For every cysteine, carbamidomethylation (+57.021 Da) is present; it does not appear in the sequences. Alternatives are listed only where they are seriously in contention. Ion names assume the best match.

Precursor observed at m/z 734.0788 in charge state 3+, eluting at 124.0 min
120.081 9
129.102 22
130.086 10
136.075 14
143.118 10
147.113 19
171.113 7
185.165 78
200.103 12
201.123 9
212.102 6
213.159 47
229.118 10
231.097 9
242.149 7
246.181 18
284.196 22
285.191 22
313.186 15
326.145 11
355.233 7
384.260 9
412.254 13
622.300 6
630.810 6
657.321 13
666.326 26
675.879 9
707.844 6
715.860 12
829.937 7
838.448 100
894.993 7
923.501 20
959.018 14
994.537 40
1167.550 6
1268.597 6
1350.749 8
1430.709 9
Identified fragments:
y1-H2O 129.102
y1-NH3 130.086
internal VA-CO 143.118
y1 147.113
internal VA 171.113
a2 185.165
internal AAG 200.103
internal PN 212.102
b2 213.159
internal VAA 242.149
y2 246.181
b3 284.196
internal AAGI 313.186
internal PNN 326.145
b4 355.233
a5 384.260
b5 412.254
y12++ 675.879
y15-NH3++ 829.937
y15++ 838.448
y16++ 894.993
y17++ 923.501
y18++ 959.018
y19++ 994.537
y12 1350.749
Putative IDs:
- LVAAGIPNNPPRWPEATAVVK - 90%
Elemental formula: C101H162N28O27
Theoretical neutral mass: 2199.2164 Da
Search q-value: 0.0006

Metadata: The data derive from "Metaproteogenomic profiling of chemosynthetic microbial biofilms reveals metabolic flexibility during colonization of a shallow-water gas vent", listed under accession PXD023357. The sample: organism: microbial mat metagenome (Epsilon- and Gammaproteobacteria); material: filamentous microbial biofilm; setting: shallow-water marine gas vent, about 3 m depth; extract: total protein, Laemmli buffer and urea, in-gel trypsin digest; method: label-free nanoLC-MS/MS, C18, Q Exactive HF, data-dependent acquisition. The sample was digested using trypsin.